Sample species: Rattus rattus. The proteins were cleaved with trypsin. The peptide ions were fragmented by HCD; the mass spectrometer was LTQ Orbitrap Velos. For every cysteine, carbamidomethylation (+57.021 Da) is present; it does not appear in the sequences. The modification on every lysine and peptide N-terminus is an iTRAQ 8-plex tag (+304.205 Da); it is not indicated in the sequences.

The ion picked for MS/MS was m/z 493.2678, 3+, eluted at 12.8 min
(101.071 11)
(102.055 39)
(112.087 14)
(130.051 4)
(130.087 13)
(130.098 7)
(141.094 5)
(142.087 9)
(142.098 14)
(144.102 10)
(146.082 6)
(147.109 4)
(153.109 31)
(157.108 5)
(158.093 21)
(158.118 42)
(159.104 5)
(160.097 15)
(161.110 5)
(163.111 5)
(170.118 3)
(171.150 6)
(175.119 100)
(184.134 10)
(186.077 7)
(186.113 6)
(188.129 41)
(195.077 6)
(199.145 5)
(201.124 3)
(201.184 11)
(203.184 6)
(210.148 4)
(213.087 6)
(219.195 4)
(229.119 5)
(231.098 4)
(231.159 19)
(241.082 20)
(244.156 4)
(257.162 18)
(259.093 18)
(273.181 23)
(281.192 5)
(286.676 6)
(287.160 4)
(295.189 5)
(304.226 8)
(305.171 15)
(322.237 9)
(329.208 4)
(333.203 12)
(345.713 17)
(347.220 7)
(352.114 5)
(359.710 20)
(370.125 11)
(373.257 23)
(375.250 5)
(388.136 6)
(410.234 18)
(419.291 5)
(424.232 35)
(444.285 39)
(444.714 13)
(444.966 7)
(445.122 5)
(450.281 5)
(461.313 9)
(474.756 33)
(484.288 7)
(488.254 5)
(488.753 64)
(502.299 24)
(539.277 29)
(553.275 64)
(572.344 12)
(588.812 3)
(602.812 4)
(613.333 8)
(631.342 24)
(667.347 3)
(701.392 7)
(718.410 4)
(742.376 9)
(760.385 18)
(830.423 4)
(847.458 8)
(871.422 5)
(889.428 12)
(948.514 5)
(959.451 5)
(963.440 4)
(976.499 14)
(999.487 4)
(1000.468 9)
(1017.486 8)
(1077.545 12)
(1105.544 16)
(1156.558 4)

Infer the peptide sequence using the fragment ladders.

With m/z 493.2678 and charge 3+, the precursor has a neutral mass of 1476.782 Da.

Starting from water plus a proton (19.018), the y series reads from the C-terminus:
y1 175.119: +156.101 = R
y3 373.257: +198.138 = a gap consistent with V + V
y4 502.299: +129.042 = E
y5 631.342: +129.043 = E
y6 760.385: +129.043 = E
y7 889.428: +129.043 = E
y8 1017.486: +128.058 = Q
From the end of the y ladder to the whole peptide (MH+): 460.30 = R with the terminal +304.21

b series (read from the N-terminus; start 1.007, a proton):
b1 461.313: +460.306 = R with the terminal +304.21
b3 718.410: +257.097 = a gap (could be A + W, or C(+57.02) + P, or E + Q, in either order)
b4 847.458: +129.048 = E
b5 976.499: +129.041 = E
b6 1105.544: +129.045 = E
Subtract the last b ion from the whole peptide (MH+, less water): 354.23 = an open gap

That gives RQEEEE<gap 198.138>R; these steps do not settle the rest.

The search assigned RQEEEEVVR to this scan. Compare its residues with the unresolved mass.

VV weighs 198.137, for the gap of 198.138.
The whole peptide comes to 1476.784 Da, against 1476.782 measured.

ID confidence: very strong
Interpreted peaks:
m/z 175.12: y1
m/z 373.26: y3
m/z 502.30: y4
m/z 631.34: y5
m/z 760.39: y6
m/z 889.43: y7
m/z 1017.49: y8
m/z 461.31: b1
m/z 231.16: b1(2+)
m/z 295.19: b2(2+)
m/z 718.41: b3
m/z 359.71: b3(2+)
m/z 847.46: b4
m/z 424.23: b4(2+)
m/z 976.50: b5
m/z 488.75: b5(2+)
m/z 1105.54: b6
m/z 553.28: b6(2+)
m/z 602.81: b7(2+)
m/z 157.11: y1-H2O
m/z 158.09: y1-NH3
m/z 257.16: y2-NH3
m/z 484.29: y4-H2O
m/z 613.33: y5-H2O
m/z 742.38: y6-H2O
m/z 871.42: y7-H2O
m/z 1000.47: y8-NH3
m/z 572.34: b2-NH3
m/z 286.68: b2-NH3(2+)
m/z 701.39: b3-NH3
m/z 830.42: b4-NH3
m/z 948.51: a5
m/z 1077.55: a6
m/z 171.15: int VV-CO
m/z 199.15: int VV
m/z 201.12: int EV-CO
m/z 229.12: int EV
m/z 231.10: int EE-CO
m/z 241.08: int EE-H2O
m/z 259.09: int EE
m/z 370.13: int EEE-H2O
m/z 388.14: int EEE
m/z 101.07: imm Q
m/z 102.06: imm E
m/z 112.09: imm R-NH3